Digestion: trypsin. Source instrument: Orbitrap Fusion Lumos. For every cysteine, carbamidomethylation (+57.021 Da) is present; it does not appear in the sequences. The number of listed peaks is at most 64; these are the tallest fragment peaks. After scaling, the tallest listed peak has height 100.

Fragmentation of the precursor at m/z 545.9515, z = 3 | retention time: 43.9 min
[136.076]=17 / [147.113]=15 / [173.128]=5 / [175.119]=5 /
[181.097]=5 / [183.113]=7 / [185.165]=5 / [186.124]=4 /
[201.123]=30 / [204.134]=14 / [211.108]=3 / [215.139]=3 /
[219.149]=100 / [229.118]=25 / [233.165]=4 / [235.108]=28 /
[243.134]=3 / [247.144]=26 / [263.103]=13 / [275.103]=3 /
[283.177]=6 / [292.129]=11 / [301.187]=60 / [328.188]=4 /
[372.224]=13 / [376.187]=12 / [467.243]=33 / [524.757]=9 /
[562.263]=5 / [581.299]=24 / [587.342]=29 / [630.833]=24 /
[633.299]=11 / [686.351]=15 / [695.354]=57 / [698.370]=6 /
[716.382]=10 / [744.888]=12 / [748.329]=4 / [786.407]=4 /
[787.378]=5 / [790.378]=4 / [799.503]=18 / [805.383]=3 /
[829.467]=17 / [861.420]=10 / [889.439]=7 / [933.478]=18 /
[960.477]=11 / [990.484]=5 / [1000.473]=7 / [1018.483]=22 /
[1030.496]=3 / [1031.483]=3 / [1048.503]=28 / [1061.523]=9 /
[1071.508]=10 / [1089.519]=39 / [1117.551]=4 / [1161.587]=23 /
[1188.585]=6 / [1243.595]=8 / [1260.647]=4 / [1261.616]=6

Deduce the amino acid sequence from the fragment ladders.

The 3+ precursor at m/z 545.9515 corresponds to a neutral mass of 1634.833 Da.

y fragments, read from the C-terminus, starting with one water and one proton (19.018):
y1 147.113: +128.095 = K
y2 204.134: +57.021 = G
y3 301.187: +97.053 = P
y4 372.224: +71.037 = A
y? 786.407: +414.183 = residues left unassigned
y? 933.478: +147.071 = F
y? 1048.503: +115.025 = D
y? 1161.587: +113.084 = L/I
y? 1260.647: +99.060 = V
What remains between the final y ion and the whole peptide (MH+)? 375.19 = residues left unassigned

b series, reading in from the N-terminus, initial value a proton (1.007):
b2 247.144: +246.137 = perhaps F + V (order unknown)
b3 376.187: +129.043 = E

Partial sequence: <246.137>EVLDF<414.183>APGK. Mass does not tell L from I, so L stands for either.

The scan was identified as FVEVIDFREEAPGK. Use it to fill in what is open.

- FV: calculated 246.137, observed 246.137
- REE: calculated 414.186, observed 414.183
The whole peptide comes to 1634.830 Da, against 1634.833 measured.

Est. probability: 99%
Marked peaks:
* 147.113 = y(1) +K
* 204.134 = y(2) +G
* 301.187 = y(3) +P
* 372.224 = y(4) +A
* 786.407 = y(7) +REE
* 933.478 = y(8) +F
* 467.243 = y(8)(2+)
* 1048.503 = y(9) +D
* 524.757 = y(9)(2+)
* 1161.587 = y(10) +I
* 581.299 = y(10)(2+)
* 1260.647 = y(11) +V
* 630.833 = y(11)(2+)
* 695.354 = y(12)(2+) +E
* 744.888 = y(13)(2+) +V
* 247.144 = b(2) +FV
* 376.187 = b(3) +E
* 186.124 = y(2)-H2O
* 283.177 = y(3)-H2O
* 1030.496 = y(9)-H2O
* 1031.483 = y(9)-NH3
* 686.351 = y(12)-H2O(2+)
* 219.149 = a(2)
* 201.123 = internal VE-CO
* 211.108 = internal VE-H2O
* 229.118 = internal VE
* 235.108 = internal DF-CO
* 263.103 = internal DF
* 328.188 = internal VEV
* 562.263 = internal FREE